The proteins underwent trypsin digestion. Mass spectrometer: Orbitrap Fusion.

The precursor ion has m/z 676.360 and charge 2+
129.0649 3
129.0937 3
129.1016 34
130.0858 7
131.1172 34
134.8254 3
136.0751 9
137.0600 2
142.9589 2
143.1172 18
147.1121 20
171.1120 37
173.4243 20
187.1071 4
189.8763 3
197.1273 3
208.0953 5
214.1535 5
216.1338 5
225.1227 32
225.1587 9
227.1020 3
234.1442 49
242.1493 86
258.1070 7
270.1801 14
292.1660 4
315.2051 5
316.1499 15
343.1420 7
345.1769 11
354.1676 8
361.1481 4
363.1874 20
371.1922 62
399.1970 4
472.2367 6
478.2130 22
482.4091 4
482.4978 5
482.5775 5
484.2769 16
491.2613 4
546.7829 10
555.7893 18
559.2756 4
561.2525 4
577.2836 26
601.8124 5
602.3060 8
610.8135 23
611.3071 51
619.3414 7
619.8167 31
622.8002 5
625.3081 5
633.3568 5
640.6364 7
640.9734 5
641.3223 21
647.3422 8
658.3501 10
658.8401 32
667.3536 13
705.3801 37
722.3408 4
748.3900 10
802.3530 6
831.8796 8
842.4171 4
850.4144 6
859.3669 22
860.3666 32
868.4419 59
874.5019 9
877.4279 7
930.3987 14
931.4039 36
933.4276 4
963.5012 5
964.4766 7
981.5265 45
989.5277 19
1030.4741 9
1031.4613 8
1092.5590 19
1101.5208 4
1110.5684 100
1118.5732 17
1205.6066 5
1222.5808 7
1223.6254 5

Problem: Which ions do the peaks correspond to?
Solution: 1110.5684 -> y(9), 242.1493 -> b(2), 371.1922 -> b(3), 868.4419 -> y(7), 611.3071 -> y(10)-NH3++, 234.1442 -> y(2), 981.5265 -> y(8), 705.3801 -> y(6), 129.1016 -> y(1)-H2O, 225.1227 -> b(2)-NH3, 619.8167 -> y(10)++, 577.2836 -> y(5), 610.8135 -> y(10)-H2O++, 478.2130 -> y(4), 363.1874 -> y(3), 147.1121 -> y(1), 989.5277 -> b(8), 1092.5590 -> y(9)-H2O, 555.7893 -> y(9)++, 1118.5732 -> b(9), 484.2769 -> b(4), 667.3536 -> prec-H2O++, 345.1769 -> y(3)-H2O, 546.7829 -> y(9)-H2O++, 874.5019 -> b(7), 136.0751 -> imm(Y), 354.1676 -> b(3)-NH3, 647.3422 -> b(5), 619.3414 -> a(5), 258.1070 -> int(QE), 130.0858 -> y(1)-NH3, 472.2367 -> int(KVDE), 214.1535 -> a(2), 1205.6066 -> b(10), 216.1338 -> y(2)-H2O, 491.2613 -> y(8)++, 559.2756 -> y(5)-H2O, 292.1660 -> int(YK)

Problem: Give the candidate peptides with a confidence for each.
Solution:
* LQELYKVDESK | confident, 99%

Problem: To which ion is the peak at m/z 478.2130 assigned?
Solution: The peak at m/z 478.2130 belongs to y(4), i.e. the last 4 residues (DESK), charge 1+.